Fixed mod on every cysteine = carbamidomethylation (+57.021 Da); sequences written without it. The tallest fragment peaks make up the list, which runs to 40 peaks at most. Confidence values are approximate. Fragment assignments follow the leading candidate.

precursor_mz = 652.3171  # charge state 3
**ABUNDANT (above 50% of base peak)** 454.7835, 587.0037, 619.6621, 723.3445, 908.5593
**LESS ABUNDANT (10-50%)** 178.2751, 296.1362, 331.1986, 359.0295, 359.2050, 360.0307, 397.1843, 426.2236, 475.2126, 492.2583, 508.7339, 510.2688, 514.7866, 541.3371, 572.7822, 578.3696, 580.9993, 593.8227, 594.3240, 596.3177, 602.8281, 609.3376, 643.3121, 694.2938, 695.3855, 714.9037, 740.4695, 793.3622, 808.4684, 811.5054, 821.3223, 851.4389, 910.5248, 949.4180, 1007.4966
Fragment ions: -
Call: unassigned
Measured neutral mass: 1953.929 Da

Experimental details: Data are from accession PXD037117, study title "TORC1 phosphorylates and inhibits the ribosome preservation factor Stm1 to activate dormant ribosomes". Species listed for the study: Saccharomyces cerevisiae and Homo sapiens. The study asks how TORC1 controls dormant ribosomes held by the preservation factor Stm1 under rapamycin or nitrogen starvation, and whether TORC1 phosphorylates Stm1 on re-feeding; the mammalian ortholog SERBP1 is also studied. Sample conditions: extract: phosphopeptides (Fe(III)-IMAC enrichment). Instrument = Orbitrap Fusion Lumos.